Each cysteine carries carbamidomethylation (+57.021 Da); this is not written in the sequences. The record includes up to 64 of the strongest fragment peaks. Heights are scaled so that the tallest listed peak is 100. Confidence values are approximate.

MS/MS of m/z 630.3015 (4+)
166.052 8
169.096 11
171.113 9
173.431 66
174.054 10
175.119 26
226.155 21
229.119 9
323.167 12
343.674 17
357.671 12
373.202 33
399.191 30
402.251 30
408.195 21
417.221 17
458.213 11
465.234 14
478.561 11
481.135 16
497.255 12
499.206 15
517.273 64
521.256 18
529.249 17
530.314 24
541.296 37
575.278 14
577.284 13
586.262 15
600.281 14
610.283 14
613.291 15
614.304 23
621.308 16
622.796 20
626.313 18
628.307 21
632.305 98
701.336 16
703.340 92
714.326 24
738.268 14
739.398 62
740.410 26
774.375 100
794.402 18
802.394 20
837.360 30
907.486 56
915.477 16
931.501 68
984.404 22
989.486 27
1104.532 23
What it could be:
1. (ac)-TRNYHTLM(ox)NPKDSQAADDQVR - unlikely
Measured neutral mass: 2517.177 Da
Fragment matches: {"y1": 175.119, "b5(2+)": 357.671, "b6-18(2+)": 399.191, "y3": 402.251, "b6(2+)": 408.195, "y4": 517.273, "b8-18(2+)": 529.249, "b4": 577.284, "b9-18(2+)": 586.262, "precursor-64(4+)": 614.304, "y5": 632.305, "y6": 703.340, "b5": 714.326, "y7": 774.375}

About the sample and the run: Taxonomy: Fusobacterium nucleatum subsp. nucleatum ATCC 23726. The sample: strain: ATCC 23726. Digest: trypsin. The instrument was Orbitrap Fusion, and the fragmentation method was HCD.